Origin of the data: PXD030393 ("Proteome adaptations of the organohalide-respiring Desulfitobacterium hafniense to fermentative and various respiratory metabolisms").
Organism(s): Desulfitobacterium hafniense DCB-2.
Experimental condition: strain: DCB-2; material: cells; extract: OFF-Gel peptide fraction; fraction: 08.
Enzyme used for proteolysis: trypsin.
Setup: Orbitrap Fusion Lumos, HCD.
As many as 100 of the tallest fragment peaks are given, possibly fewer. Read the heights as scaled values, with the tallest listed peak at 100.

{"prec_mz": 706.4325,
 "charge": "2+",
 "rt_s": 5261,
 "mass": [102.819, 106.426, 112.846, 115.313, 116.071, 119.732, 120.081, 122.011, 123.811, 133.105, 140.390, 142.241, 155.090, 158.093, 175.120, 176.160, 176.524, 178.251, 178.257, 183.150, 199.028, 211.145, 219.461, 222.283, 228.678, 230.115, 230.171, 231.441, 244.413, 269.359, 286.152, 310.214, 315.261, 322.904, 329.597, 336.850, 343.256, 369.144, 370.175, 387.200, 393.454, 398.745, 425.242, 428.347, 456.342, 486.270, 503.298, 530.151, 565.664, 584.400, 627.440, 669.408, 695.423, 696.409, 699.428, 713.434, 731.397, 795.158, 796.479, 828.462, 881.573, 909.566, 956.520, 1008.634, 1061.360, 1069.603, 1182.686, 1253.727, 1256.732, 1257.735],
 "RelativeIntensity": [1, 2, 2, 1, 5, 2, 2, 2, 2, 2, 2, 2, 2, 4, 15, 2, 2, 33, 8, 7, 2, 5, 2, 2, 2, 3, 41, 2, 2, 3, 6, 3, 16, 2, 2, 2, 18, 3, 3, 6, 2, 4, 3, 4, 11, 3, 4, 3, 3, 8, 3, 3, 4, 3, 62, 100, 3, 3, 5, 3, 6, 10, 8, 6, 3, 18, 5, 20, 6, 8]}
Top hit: (tmt)-ILQDPIVTQR (prob. 99%)
Formula: C60[13C]4H111N16[15N]O18
Mass error: +7.6 ppm
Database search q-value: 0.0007
Neutral mass: 1410.850 Da
Order not fixed by the main ion series: T8-Q9
Peaks accounted for:
- y1-NH3, 158.09
- y1, 175.12
- internal PI-CO, 183.15
- internal PI, 211.15
- internal TQ, 230.12
- intact tag, 230.17
- y2-NH3, 286.15
- internal PIV, 310.21
- a1, 315.26
- b1, 343.26
- y3-NH3, 387.20
- internal DPIV, 425.24
- a2, 428.35
- b2, 456.34
- y4-NH3, 486.27
- y4, 503.30
- b3, 584.40
- y6-H2O, 695.42
- y6-NH3, 696.41
- b4, 699.43
- y6, 713.43
- b5, 796.48
- y7, 828.46
- a6, 881.57
- b6, 909.57
- y8, 956.52
- b7, 1008.63
- y9, 1069.60